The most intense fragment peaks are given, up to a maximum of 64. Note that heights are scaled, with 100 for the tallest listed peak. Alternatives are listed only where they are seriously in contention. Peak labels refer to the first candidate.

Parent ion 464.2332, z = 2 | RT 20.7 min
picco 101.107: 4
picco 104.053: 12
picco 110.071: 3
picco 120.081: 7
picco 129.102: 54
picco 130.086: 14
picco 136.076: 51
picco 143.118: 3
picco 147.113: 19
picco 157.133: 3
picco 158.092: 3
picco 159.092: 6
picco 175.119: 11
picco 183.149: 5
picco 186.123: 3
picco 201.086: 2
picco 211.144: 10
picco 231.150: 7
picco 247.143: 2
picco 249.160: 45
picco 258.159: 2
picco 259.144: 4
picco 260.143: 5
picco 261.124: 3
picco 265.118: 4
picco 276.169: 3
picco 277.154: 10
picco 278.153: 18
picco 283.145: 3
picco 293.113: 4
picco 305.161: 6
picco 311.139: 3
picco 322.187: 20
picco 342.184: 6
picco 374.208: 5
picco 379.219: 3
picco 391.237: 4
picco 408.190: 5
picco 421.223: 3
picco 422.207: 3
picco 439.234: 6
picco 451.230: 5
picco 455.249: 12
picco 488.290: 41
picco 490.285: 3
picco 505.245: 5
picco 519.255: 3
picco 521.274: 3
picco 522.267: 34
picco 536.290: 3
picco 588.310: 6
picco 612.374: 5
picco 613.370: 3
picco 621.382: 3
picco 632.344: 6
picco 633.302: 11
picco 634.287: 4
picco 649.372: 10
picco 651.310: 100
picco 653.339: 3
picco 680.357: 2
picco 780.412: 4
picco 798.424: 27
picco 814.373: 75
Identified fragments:
* 651.310 = y5
* 814.373 = y6
* 136.076 = imm Y
* 249.160 = a2
* 522.267 = y4
* 322.187 = y2
* 633.302 = y5-H2O
* 175.119 = y1
* 277.154 = b2
* 120.081 = imm F
* 305.161 = y2-NH3
* 451.230 = y3
* 505.245 = y4-NH3
* 259.144 = b2-H2O
* 293.113 = int YE
* 265.118 = int YE-CO
* 634.287 = y5-NH3
* 158.092 = y1-NH3
* 201.086 = int EA
Proposed peptide: IYEAEFR
Reliability: very high
Close rivals: none
Modifications: none; Chemical formula: C43H62N10O13; Bond coverage: 6 of 6; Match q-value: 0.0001; From protein: Uncharacterized protein (Amuc_1409, B2UKV9); Protein positions: 59-65; Residues the ladder does not order: none
Looks chimeric with: KFYPLMK [z=2] - y1 147.113, b2 276.169, y2 278.153, y3 391.237, b3 439.234, y4 488.290, b4 536.290, b5 649.372, b6 780.412, y6 798.424

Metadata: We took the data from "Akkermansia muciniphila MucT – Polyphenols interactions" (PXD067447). Material from Akkermansia muciniphila ATCC BAA-835 was analysed. Recorded for this sample: strain: MucT (ATCC BAA-835); material: cells; medium: basal medium; treatment: vehicle control; time: 21 h. Proteolysis was carried out with trypsin. Acquisition details: instrument Orbitrap Exploris 480, fragmentation HCD.